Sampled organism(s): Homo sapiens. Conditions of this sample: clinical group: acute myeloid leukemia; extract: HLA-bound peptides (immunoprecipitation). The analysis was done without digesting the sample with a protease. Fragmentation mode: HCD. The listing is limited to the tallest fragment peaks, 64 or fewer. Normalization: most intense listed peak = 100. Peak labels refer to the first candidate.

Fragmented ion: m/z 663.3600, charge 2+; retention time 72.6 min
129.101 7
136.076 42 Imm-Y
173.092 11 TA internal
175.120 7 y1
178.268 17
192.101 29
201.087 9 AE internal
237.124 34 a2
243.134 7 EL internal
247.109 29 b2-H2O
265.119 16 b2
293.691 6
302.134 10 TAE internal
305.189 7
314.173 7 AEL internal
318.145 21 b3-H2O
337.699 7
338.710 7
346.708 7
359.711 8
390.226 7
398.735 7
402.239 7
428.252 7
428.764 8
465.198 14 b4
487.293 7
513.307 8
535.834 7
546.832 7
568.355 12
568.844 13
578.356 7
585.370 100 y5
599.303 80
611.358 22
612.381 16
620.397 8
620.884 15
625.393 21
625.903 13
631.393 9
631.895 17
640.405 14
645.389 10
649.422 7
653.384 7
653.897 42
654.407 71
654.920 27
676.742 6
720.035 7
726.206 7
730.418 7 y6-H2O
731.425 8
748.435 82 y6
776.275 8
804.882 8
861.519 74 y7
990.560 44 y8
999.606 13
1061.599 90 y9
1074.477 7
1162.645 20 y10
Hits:
1. YTAELYPTIVR - 0.99
PTMs: none
Chemical formula: C62H96N14O18
Precursor error: +2.1 ppm
Cleavages seen: 7 of 10
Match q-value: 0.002
Protein: Solute carrier family 22 member 16 (SLC22A16, Q86VW1)
Residues the ladder does not order: P7-V10